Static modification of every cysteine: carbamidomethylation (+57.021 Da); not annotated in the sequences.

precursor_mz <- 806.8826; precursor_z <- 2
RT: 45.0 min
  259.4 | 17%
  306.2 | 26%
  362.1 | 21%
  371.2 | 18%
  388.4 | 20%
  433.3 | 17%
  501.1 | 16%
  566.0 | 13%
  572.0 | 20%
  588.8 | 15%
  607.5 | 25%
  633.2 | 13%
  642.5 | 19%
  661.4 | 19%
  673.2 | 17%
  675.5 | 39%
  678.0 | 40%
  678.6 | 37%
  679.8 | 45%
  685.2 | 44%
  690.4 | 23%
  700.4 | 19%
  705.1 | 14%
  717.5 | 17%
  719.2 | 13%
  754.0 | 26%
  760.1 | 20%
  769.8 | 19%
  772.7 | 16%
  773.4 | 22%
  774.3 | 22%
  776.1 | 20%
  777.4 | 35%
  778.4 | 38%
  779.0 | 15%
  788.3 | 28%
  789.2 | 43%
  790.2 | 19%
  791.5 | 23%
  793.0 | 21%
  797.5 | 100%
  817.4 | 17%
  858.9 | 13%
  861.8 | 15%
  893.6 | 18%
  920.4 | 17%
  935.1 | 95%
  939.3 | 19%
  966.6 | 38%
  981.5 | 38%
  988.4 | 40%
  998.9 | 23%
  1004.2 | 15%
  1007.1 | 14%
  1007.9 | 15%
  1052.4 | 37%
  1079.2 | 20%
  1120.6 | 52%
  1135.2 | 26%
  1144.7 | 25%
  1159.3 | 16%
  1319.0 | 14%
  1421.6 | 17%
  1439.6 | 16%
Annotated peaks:
ion	m/z
y(5)	607.5
y(6) +A	678.6
y(7) +I	791.5
y(8) +E	920.4
y(10) +LS	1120.6
b(3) +VFD	362.1
y(7)-H2O	773.4
p-H2O++	797.5
Putative peptide: VFDMLSEIAESDTR (99%)
PTMs: none | Formula: C68H109N17O26S | Calculated mass: 1611.7450 Da | Mass error: +3.5 ppm | Matched intensity: 18% | Bonds covered: 6 of 13 | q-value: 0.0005 | From protein: Citrate synthase (C8U37_101224, A0A2T5IRC6) | Position in protein: 226-239 | Observed mass: 1611.751 Da | Order not fixed by the main ion series: V1-D3, L5-S6, E10-R14

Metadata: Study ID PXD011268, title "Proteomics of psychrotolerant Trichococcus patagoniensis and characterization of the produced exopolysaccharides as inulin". The sample was sourced from Trichococcus patagoniensis. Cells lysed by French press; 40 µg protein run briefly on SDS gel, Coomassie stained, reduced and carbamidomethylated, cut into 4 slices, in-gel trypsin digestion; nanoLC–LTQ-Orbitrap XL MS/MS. The sample: strain: DSM 18806T; material: cells; treatment: growth at 30 °C; extract: French press lysate, in-gel tryptic digest; fraction: gel slice b. Peptides were produced with trypsin as the protease. The technique used to fragment the peptides was CID. Fragment m/z values are accurate only to about 0.5.